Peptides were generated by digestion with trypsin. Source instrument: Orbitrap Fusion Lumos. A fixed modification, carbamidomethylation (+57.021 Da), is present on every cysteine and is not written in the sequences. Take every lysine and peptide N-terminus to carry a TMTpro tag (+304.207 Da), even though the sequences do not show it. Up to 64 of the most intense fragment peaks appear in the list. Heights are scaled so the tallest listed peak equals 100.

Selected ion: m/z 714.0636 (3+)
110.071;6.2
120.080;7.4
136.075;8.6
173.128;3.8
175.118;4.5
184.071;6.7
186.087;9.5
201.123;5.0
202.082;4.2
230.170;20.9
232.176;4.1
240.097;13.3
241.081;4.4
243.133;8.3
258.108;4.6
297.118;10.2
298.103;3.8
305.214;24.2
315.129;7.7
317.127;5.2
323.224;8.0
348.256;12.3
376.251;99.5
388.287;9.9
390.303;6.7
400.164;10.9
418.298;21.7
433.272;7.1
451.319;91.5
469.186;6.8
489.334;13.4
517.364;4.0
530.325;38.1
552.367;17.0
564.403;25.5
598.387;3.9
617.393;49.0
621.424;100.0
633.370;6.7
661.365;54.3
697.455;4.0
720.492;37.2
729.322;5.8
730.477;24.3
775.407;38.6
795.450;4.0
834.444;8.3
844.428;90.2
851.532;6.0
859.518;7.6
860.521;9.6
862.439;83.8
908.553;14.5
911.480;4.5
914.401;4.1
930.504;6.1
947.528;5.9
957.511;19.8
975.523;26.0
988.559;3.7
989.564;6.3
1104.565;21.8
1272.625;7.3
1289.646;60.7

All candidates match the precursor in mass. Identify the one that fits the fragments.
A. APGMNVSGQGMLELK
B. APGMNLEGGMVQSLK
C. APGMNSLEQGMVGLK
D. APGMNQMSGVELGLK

Answer: C

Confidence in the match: 0.99
Interpreted peaks:
ion	m/z
int SL-CO	173.128
int NS-H2O	184.071
int QG	186.087
int SL	201.123
int NS	202.082
int EQ-H2O	240.097
int LE	243.133
int EQ	258.108
int EQG-H2O	297.118
whole tag	305.214
int EQG	315.129
int QGM	317.127
a1	348.256
b1	376.251
int PGMN	400.164
y1	451.319
b3	530.325
y2	564.403
y3	621.424
a4	633.370
b4	661.365
y4	720.492
b5	775.407
y13^2	834.444
b6-H2O	844.428
y5	851.532
b6	862.439
y6	908.553
a7	947.528
b7-H2O	957.511
b7	975.523
b8	1104.565
b10-NH3	1272.625
b10	1289.646